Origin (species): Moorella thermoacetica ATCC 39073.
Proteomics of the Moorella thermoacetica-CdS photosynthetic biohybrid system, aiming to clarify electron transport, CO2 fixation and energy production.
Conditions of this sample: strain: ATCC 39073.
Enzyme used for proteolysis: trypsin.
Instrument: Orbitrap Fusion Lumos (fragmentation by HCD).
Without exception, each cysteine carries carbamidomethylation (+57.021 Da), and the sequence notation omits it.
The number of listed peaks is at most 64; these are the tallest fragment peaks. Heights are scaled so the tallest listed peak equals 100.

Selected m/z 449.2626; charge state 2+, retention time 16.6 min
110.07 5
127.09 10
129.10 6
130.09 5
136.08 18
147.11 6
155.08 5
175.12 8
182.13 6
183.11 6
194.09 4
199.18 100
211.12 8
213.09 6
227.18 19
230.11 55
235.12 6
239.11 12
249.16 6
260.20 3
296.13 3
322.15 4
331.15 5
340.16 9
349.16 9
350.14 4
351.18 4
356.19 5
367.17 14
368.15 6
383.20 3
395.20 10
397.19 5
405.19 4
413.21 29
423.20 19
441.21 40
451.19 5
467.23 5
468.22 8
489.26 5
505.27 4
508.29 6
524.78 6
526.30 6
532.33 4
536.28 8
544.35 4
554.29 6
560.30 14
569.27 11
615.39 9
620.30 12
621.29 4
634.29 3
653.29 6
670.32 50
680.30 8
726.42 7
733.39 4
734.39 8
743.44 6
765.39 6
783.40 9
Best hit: GPQAANVIK
Conf.: 0.90
PTMs: none | Formula: C39H68N12O12 | Calculated mass: 896.5080 Da | Precursor error: +3.0 ppm | Bond coverage: 5 of 8 | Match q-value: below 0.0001 | Protein: Cold-shock DNA-binding protein family (Moth_0226, Q2RLX8) | Position in protein: 56-64 | Protein's organism: Moorella thermoacetica | Measured neutral mass: 896.511 Da | Residues the ladder does not order: G1-P2, A5-V7
Peaks accounted for: 127.09 is a2+, 129.10 is y1-H2O+, 130.09 is y1-NH3+, 147.11 is y1+, 155.08 is b2+, 260.20 is y2+, 544.35 is y5+, 615.39 is y6+, 621.29 is b7-NH3+, 726.42 is y7-NH3+, 734.39 is b8-NH3+, 743.44 is y7+